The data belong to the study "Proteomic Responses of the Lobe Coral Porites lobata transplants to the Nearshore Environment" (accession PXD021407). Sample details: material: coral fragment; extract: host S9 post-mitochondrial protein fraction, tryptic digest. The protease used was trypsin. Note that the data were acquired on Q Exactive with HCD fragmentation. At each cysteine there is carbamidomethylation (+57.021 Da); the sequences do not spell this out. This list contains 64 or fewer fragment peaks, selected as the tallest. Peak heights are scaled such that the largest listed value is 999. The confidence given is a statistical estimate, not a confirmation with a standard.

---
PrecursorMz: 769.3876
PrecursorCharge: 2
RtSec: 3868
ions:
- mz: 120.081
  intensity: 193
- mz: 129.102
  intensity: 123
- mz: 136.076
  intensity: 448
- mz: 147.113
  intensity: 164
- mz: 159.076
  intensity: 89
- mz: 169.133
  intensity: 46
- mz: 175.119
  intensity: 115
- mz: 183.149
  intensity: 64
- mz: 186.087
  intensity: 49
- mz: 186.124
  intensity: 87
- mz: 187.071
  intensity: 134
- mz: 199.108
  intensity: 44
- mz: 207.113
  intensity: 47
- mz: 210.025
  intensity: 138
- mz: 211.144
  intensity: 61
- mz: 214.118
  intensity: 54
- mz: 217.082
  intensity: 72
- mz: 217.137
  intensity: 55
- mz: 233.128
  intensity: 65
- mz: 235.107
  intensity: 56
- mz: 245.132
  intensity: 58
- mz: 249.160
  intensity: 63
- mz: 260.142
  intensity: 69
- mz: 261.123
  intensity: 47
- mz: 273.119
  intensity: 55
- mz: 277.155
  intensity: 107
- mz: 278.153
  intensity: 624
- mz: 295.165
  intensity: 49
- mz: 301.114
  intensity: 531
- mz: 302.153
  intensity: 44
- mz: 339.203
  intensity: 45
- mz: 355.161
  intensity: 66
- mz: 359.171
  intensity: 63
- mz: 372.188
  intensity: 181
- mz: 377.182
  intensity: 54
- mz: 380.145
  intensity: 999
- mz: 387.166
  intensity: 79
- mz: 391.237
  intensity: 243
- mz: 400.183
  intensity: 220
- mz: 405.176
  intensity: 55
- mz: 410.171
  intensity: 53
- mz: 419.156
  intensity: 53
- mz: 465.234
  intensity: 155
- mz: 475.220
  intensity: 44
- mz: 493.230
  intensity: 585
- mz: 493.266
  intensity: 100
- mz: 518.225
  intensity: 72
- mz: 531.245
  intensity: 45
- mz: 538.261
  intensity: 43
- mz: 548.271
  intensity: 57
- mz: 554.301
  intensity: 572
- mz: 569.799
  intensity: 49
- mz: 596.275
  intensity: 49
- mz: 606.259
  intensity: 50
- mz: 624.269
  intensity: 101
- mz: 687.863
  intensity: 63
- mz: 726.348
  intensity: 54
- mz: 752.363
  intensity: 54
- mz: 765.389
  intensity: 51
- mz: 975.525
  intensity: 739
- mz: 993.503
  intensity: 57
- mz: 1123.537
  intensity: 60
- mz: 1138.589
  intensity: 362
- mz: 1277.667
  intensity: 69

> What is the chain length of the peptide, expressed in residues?
Length: 13 residues.

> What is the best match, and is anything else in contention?
DANVYPIQVSFER
Conf.: secure

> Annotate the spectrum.
m/z 120.081: F immonium
m/z 136.076: Y immonium
m/z 159.076: a2
m/z 175.119: y1
m/z 187.071: b2
m/z 273.119: a3
m/z 301.114: b3
m/z 339.203: internal PIQ
m/z 372.188: a4
m/z 377.182: internal NVY
m/z 400.183: b4
m/z 538.261: y4
m/z 569.799: y9++
m/z 765.389: y6
m/z 975.525: y8
m/z 1138.589: y9